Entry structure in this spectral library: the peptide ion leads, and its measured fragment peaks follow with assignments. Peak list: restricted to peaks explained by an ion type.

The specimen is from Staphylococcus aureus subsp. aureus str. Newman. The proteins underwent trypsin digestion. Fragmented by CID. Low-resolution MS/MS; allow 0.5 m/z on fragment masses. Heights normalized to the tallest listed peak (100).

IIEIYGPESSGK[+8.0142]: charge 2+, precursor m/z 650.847
194.14	5	y2-H2O+
199.15	5	a2+
227.25	13	b2+
356.25	32	b3+
386.29	3	y4+
416.85	8	y8++
441.42	7	a4+
469.31	19	b4+
537.68	8	y10++
604.41	9	a5+
612.45	28	y6+
632.46	44	b5+
633.38	6	b5+ iso1
641.70	31	prec-H2O++
669.40	100	y7+
689.42	9	b6+
832.47	97	y8+
915.64	5	b8+
945.64	43	y9+
1056.66	3	y10-H2O+
1074.63	75	y10+
1146.75	6	b11+
Confidence: 99%

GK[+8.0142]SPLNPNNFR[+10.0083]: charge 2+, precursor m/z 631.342
185.15	6	y1+
194.08	8	b2+
263.10	7	b3-H2O+
281.19	8	b3+
491.33	25	b5+
525.96	10	y9-H2O++
534.69	34	y9++
587.39	7	b6-H2O+
588.36	12	b6-NH3+
603.00	4	y10++
605.41	12	b6+
622.46	53	prec-H2O++
657.35	70	y5+
685.36	7	b7-NH3+
771.42	37	y6+
884.55	7	y7+
981.59	100	y8+
1050.65	9	y9-H2O+
1068.62	44	y9+
Confidence: 99%

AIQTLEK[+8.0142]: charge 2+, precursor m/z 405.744
137.07	3	y1-H2O+
157.10	21	a2+
185.10	21	b2+
284.17	3	y2+
313.41	12	b3+
396.55	49	prec-H2O++
498.34	17	y4+
608.41	8	y5-H2O+
626.41	100	y5+
627.36	1	y5+ iso1
656.48	4	b6+
Confidence: 99%

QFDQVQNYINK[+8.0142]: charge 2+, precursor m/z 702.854
269.18	3	y2+
374.24	2	b3-NH3+
382.31	3	y3+
391.25	2	b3+
502.26	7	b4-NH3+
545.38	6	y4+
601.32	8	b5-NH3+
618.35	1	b5+
659.46	9	y5+
693.90	100	prec-H2O++
770.55	3	y6-NH3+
787.53	17	y6+
843.47	2	b7-NH3+
860.47	1	b7+
886.60	9	y7+
1006.44	10	b8-NH3+
1014.67	4	y8+
1118.61	2	b9-H2O+
1119.70	3	b9-NH3+
1129.68	7	y9+
1136.79	2	b9+
Confidence: 99%

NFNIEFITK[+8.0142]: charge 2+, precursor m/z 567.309
234.05	22	a2+
256.15	4	y2+
262.04	27	b2+
359.09	6	b3-NH3+
369.29	4	y3+
376.23	9	b3+
461.31	4	a4+
472.38	3	b4-NH3+
489.25	14	b4+
510.35	17	y8++
516.42	13	y4+
558.65	47	prec-H2O++
618.39	4	b5+
645.43	42	y5+
748.48	4	b6-NH3+
758.49	32	y6+
765.42	3	b6+
855.50	6	y7-NH3+
861.54	2	b7-NH3+
872.57	100	y7+
878.46	4	b7+
Confidence: 99%